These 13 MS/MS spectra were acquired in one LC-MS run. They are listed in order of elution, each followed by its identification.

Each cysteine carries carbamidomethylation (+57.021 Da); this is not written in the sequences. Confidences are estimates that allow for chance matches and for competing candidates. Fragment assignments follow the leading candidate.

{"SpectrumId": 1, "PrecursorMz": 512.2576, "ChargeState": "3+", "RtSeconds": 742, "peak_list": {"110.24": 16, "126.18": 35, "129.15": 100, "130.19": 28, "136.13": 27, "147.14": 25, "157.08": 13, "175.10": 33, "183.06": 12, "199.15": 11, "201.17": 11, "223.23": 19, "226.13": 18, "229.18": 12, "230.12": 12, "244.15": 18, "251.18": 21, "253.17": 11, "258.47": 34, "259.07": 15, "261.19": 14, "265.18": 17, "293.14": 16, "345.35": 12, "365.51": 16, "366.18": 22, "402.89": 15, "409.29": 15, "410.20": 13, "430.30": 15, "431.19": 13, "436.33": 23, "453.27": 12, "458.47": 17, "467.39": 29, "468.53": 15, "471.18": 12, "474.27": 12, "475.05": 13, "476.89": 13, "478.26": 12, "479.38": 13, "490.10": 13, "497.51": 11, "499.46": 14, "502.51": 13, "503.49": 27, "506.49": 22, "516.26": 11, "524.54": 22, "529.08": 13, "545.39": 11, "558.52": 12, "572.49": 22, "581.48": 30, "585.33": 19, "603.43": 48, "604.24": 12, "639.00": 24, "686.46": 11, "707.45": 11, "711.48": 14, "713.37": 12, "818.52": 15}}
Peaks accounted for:
* 110.24 = immonium H
* 129.15 = y1-H2O
* 147.14 = y1
* 201.17 = a2
* 229.18 = b2
* 261.19 = y2
* 366.18 = b3 or y6(2+)
* 402.89 = b7(2+)
* 467.39 = b8(2+)
* 478.26 = y8(2+)
* 479.38 = b4
* 506.49 = prec-H2O(3+)
* 524.54 = b9(2+)
* 529.08 = y9(2+)
* 581.48 = b10(2+)
* 585.33 = y10(2+) or y5-NH3
* 711.48 = y12(2+)
* 818.52 = y7
Best candidate: LDHLTHSENNLNK, probability 99%

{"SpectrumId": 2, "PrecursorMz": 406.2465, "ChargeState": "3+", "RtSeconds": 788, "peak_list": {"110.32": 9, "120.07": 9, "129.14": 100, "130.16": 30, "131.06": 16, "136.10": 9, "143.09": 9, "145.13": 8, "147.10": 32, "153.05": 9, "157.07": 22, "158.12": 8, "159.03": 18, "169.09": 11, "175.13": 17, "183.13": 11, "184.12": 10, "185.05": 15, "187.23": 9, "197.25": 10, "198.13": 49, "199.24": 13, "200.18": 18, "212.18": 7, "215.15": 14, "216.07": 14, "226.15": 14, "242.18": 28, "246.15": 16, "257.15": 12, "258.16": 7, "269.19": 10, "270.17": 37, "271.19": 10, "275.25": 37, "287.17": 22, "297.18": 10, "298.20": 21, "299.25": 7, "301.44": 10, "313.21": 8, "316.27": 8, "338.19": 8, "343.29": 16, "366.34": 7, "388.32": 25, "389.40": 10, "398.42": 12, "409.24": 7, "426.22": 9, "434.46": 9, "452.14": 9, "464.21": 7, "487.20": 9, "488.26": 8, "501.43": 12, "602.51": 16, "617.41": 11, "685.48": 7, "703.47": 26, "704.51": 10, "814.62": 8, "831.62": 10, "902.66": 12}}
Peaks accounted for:
* 129.14 = a2 or y1-H2O
* 147.10 = y1
* 157.07 = b2
* 216.07 = a3
* 226.15 = b3-H2O
* 275.25 = y2
* 287.17 = a4
* 297.18 = b4-H2O
* 388.32 = y3
* 452.14 = y8(2+)
* 501.43 = y4
* 602.51 = y5
* 685.48 = y6-H2O
* 703.47 = y6
* 704.51 = y6 isotope
* 831.62 = y7
* 902.66 = y8
Best candidate: VGSAAQTTIIKK, probability 99%

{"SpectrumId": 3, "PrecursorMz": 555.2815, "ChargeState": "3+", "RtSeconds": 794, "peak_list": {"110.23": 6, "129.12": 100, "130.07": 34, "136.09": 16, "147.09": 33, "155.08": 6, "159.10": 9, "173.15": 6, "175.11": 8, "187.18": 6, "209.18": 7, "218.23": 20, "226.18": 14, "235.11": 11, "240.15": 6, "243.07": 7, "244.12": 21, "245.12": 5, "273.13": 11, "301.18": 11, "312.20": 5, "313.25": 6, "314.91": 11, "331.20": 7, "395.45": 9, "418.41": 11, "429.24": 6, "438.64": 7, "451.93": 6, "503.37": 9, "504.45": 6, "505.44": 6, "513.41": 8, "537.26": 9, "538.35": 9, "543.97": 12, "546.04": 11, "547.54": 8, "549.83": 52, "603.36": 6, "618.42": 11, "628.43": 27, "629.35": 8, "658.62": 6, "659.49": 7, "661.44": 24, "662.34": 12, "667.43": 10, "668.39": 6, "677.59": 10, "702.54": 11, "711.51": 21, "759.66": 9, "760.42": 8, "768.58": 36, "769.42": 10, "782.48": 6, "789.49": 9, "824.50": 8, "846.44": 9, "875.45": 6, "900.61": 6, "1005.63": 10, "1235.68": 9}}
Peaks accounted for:
* 129.12 = y1-H2O
* 147.09 = y1
* 159.10 = immonium W
* 218.23 = y2
* 226.18 = b2-NH3
* 243.07 = b2
* 313.25 = y3-H2O
* 395.45 = y7(2+)
* 418.41 = y4
* 503.37 = y9(2+)
* 513.41 = b4-NH3
* 547.54 = y5
* 618.42 = y11(2+)
* 659.49 = b5
* 661.44 = y6
* 662.34 = y6 isotope
* 667.43 = b11(2+)
* 702.54 = y12-H2O(2+)
* 711.51 = y12(2+)
* 759.66 = b13(2+) or y13-H2O(2+)
* 768.58 = y13(2+)
* 789.49 = y7
* 875.45 = b7
* 900.61 = y8-H2O
* 1005.63 = y9
* 1235.68 = y11
Best candidate: KNWTESEKNESLAK, probability 99%

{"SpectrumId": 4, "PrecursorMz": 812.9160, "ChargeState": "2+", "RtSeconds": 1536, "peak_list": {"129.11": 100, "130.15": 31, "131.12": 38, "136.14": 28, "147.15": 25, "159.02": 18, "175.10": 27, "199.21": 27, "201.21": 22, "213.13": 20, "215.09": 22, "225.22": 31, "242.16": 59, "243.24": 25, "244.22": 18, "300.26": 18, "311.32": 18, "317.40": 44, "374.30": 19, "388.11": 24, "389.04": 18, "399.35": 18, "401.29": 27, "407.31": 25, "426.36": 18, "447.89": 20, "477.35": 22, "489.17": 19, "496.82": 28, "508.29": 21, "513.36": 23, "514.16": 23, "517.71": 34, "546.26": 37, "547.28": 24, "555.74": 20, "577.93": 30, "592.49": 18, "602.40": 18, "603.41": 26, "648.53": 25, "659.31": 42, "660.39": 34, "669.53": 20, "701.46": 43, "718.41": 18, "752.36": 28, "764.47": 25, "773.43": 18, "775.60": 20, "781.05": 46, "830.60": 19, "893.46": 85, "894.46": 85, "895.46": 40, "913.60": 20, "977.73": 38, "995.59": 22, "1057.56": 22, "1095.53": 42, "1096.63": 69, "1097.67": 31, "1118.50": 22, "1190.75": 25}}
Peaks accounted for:
* 136.14 = immonium Y
* 147.15 = y1
* 225.22 = b2-H2O
* 300.26 = y3-NH3
* 317.40 = y3
* 517.71 = y5
* 546.26 = y10(2+)
* 648.53 = b5
* 701.46 = y7
* 830.60 = y8
* 977.73 = y9
Best candidate: KNYEIM(+15.99)EPSSIGLK, probability 99%

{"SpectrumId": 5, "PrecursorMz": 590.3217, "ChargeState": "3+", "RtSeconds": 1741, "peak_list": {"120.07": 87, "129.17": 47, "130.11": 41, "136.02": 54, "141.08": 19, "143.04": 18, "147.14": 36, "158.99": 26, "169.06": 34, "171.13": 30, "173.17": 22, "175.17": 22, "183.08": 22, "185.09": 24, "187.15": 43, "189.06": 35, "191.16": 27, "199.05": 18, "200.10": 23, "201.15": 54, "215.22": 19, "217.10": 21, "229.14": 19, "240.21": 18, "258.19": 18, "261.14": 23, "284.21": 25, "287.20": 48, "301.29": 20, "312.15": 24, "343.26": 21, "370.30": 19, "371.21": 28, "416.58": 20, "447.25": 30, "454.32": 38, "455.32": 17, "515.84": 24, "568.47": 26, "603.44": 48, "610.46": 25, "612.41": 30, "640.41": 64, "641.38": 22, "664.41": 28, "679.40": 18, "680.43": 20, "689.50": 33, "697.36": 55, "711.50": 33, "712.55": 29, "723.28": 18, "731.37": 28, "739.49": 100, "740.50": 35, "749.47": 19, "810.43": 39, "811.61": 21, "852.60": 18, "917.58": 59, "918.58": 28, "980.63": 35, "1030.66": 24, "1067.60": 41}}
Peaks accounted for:
* 129.17 = a1 or y1-H2O
* 136.02 = immonium Y
* 147.14 = y1
* 284.21 = y2
* 370.30 = b6(2+)
* 447.25 = y3
* 454.32 = b4
* 515.84 = y9(2+)
* 603.44 = y5
* 612.41 = b11(2+) or a5
* 640.41 = b5
* 641.38 = b5 isotope
* 731.37 = y6
* 739.49 = b6
* 740.50 = b6 isotope
* 749.47 = y13-H2O(2+)
* 852.60 = b7
* 917.58 = y8
* 918.58 = y8 isotope
* 1030.66 = y9
Best candidate: RPLSWVIGEQGVYHK, probability 99%

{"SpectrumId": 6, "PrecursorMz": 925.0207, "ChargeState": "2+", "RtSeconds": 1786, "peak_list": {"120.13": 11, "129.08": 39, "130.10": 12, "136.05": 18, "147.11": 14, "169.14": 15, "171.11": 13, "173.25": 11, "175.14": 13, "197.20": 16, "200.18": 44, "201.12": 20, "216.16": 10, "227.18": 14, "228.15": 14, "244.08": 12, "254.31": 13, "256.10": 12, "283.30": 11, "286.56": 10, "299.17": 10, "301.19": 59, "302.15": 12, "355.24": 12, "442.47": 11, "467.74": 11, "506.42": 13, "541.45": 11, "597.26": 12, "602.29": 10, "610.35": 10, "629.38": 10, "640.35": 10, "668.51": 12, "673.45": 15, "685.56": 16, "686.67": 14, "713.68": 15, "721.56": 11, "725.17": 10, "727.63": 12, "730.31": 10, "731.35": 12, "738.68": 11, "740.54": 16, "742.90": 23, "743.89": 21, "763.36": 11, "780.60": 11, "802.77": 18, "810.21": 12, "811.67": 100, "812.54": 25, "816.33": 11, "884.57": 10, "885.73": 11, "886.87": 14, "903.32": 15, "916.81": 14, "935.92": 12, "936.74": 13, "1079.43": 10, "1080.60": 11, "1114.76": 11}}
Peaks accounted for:
* 120.13 = immonium F
* 129.08 = y1-H2O
* 147.11 = y1
* 200.18 = a2
* 228.15 = b2
* 301.19 = y3
* 713.68 = y13(2+)
* 811.67 = y15(2+)
* 884.57 = y8
* 1079.43 = b10
Best candidate: NIPVGTFVHNVELKPGK, probability 90%

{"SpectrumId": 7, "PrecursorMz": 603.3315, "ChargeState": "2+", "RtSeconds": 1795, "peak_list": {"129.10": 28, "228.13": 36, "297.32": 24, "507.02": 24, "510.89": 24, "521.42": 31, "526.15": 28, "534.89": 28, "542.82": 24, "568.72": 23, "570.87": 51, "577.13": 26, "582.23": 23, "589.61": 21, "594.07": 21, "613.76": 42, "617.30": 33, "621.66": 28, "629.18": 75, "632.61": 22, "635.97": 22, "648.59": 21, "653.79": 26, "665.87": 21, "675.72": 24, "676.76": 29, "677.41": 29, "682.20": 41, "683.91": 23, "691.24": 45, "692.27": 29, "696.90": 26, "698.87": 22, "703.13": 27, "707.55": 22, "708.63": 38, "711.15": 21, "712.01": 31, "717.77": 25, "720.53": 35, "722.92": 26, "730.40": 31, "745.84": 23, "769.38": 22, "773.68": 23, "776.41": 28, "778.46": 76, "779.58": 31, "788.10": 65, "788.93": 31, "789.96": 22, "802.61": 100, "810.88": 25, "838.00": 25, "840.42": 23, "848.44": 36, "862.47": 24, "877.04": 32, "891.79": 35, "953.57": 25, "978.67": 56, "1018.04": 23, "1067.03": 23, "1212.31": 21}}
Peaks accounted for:
* 129.10 = y1-H2O
* 228.13 = b2
* 297.32 = b3-H2O
* 521.42 = y4
* 691.24 = y6
* 778.46 = y7
* 779.58 = y7 isotope
* 891.79 = y8
* 978.67 = y9
Best candidate: INSLSGLCITK, probability 90%

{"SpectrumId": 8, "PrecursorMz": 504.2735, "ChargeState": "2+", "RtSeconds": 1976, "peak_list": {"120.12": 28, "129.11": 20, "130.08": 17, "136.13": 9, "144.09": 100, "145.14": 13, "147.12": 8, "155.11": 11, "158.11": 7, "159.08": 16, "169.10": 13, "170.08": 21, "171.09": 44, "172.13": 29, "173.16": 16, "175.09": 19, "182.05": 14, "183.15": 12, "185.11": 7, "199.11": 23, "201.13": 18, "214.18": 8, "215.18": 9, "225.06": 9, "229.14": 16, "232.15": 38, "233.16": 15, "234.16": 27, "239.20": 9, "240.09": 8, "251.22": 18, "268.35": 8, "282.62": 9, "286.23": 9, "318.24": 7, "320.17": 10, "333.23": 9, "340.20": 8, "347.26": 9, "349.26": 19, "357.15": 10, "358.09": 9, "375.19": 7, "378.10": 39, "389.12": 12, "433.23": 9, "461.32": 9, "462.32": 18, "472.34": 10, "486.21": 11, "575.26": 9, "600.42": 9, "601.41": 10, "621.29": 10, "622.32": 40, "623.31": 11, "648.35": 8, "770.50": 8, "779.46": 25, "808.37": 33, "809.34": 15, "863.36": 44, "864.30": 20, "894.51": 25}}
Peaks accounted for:
* 120.12 = immonium F
* 129.11 = y1-H2O
* 147.12 = y1
* 201.13 = a2
* 229.14 = b2
* 234.16 = y2
* 268.35 = b3-H2O
* 286.23 = b3
* 349.26 = y3
* 433.23 = b4
* 462.32 = y4
* 575.26 = y5
* 779.46 = y7
* 894.51 = y8
Best candidate: IDGFLIDSK, probability 99%

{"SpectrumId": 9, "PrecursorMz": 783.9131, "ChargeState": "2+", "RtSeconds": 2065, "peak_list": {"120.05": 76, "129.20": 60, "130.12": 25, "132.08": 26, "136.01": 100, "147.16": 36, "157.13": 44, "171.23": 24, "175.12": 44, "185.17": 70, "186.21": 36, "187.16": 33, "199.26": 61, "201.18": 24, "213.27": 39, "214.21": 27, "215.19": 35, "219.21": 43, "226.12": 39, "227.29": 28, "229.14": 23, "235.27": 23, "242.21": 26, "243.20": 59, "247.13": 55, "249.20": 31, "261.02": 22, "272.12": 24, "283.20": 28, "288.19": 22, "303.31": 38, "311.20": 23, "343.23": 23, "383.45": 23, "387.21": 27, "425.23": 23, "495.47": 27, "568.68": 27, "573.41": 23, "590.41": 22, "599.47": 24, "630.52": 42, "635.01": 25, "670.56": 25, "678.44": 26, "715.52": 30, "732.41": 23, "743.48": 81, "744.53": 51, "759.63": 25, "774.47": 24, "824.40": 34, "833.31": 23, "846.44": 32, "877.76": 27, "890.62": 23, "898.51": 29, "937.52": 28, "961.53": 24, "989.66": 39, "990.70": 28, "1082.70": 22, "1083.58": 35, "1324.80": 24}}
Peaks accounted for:
* 136.01 = immonium Y
* 157.13 = y1-H2O
* 175.12 = y1
* 199.26 = a2
* 303.31 = y2
* 715.52 = y6
* 846.44 = y7
* 961.53 = y8
Best candidate: LLYDTDMAIIDKR, probability 90%

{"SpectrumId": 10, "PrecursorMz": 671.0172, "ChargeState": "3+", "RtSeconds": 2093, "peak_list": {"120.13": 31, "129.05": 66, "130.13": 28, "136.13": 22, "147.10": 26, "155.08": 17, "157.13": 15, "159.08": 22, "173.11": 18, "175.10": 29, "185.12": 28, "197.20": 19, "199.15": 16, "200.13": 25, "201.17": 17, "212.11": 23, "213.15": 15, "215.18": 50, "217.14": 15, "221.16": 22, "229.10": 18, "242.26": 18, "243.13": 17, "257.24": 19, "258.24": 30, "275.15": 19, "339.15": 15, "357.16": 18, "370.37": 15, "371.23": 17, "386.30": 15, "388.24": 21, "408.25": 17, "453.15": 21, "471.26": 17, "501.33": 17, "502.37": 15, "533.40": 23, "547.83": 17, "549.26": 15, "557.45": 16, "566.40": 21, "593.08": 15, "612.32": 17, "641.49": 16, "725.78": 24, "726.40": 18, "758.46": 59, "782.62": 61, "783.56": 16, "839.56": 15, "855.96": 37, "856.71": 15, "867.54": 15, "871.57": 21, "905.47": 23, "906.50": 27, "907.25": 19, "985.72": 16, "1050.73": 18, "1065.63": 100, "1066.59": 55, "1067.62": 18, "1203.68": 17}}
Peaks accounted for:
* 120.13 = immonium F
* 129.05 = b2
* 157.13 = y1-H2O
* 175.10 = y1
* 200.13 = b3
* 533.40 = y9(2+) or a6
* 725.78 = y12(2+)
* 782.62 = y13(2+)
* 839.56 = y7
* 855.96 = y14(2+)
* 906.50 = y15(2+)
* 1065.63 = y9
* 1066.59 = y9 isotope
Best candidate: AGATFITFHPEATLHIER, probability 90%

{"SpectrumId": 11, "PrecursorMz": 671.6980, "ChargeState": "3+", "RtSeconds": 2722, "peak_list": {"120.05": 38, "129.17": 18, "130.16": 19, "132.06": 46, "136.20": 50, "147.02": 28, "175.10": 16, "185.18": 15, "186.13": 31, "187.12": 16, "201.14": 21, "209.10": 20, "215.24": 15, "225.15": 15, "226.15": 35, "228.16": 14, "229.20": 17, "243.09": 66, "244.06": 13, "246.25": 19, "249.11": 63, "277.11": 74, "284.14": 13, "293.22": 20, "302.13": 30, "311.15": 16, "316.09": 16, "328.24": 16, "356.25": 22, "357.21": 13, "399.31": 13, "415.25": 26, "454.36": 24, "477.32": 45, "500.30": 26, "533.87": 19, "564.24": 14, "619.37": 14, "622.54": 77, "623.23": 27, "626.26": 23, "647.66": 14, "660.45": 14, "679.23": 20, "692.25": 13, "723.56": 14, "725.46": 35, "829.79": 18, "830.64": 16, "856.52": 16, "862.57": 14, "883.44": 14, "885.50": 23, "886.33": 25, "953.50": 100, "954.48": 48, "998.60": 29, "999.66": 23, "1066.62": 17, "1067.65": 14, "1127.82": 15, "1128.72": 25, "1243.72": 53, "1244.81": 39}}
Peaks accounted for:
* 120.05 = immonium F
* 129.17 = y1-H2O
* 130.16 = y1-NH3
* 147.02 = y1
* 215.24 = a2
* 225.15 = b2-H2O
* 226.15 = b2-NH3
* 228.16 = y2-H2O
* 229.20 = y2-NH3
* 243.09 = b2
* 246.25 = y2
* 356.25 = b3
* 415.25 = a4 or y10(3+)
* 454.36 = y4-H2O
* 500.30 = y8(2+)
* 619.37 = y5
* 622.54 = y10(2+)
* 679.23 = y11(2+)
* 829.79 = y14(2+)
* 862.57 = y7
* 886.33 = y15(2+)
* 1243.72 = y10
* 1244.81 = y10 isotope
Best candidate: NQISDVIPFHNEFLIVK, probability 99%

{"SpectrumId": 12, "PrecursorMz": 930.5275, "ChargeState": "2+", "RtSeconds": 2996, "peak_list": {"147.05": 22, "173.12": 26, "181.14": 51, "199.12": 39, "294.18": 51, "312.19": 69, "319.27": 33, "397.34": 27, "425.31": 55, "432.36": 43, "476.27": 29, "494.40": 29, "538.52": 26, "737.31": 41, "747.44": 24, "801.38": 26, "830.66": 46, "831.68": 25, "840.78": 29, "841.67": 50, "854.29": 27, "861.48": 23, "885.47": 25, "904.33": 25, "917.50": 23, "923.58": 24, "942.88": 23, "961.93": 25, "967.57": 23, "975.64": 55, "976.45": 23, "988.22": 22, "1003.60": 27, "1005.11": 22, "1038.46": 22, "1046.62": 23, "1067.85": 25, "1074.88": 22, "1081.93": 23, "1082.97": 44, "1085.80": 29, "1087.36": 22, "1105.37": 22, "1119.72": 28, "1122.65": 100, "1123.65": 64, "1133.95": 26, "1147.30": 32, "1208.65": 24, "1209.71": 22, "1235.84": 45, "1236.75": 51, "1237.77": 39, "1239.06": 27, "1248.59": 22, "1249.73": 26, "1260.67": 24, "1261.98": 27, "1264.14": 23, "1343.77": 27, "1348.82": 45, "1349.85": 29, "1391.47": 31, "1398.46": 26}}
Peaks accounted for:
* 147.05 = y1
* 173.12 = a2
* 319.27 = y3
* 432.36 = y4
* 494.40 = b5-H2O
* 747.44 = y7
* 830.66 = y15(2+)
* 861.48 = y8
* 885.47 = b8
* 975.64 = y9
* 976.45 = y9 isotope
* 1122.65 = y10
* 1123.65 = y10 isotope
* 1235.84 = y11
* 1348.82 = y12
* 1349.85 = y12 isotope
Best candidate: SIPTLLLFNNSEVLATK, probability 99%

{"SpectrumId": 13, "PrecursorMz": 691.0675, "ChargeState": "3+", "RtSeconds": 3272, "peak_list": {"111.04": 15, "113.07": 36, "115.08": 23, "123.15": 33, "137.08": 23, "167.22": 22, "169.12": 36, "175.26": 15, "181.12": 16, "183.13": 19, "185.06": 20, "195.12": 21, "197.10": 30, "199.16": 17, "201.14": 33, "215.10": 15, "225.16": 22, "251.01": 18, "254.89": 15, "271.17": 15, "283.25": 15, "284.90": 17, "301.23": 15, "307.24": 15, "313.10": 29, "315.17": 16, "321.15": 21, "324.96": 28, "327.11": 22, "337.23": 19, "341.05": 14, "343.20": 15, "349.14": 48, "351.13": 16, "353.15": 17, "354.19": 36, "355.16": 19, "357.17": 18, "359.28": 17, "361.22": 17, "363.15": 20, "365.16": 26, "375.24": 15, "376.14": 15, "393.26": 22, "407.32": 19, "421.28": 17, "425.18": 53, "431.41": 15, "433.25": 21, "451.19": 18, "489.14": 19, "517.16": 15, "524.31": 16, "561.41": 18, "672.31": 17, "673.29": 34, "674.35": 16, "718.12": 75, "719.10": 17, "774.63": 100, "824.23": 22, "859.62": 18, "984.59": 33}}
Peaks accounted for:
* 197.10 = a2
* 225.16 = b2
* 337.23 = b3-NH3
* 354.19 = b3
* 425.18 = b4
* 524.31 = b5
* 561.41 = y10(2+)
* 673.29 = b13(2+)
* 718.12 = y13(2+)
* 774.63 = y14(2+)
* 824.23 = y15(2+)
* 859.62 = y16(2+)
* 984.59 = y9
Best candidate: (-17.03)-QLEAVISLLHGAERPTILK, probability 98%

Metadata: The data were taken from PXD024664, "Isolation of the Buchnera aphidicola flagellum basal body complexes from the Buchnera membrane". organism=Buchnera aphidicola str. APS (Acyrthosiphon pisum). Sample details: strain: APS (symbiont of Acyrthosiphon pisum); material: Buchnera cells isolated from pea aphids; host: Acyrthosiphon pisum line LSR1, 4th instar. Digestion was done with trypsin. Measurements were performed with Orbitrap Fusion as the instrument. Fragment m/z values are accurate only to about 0.5.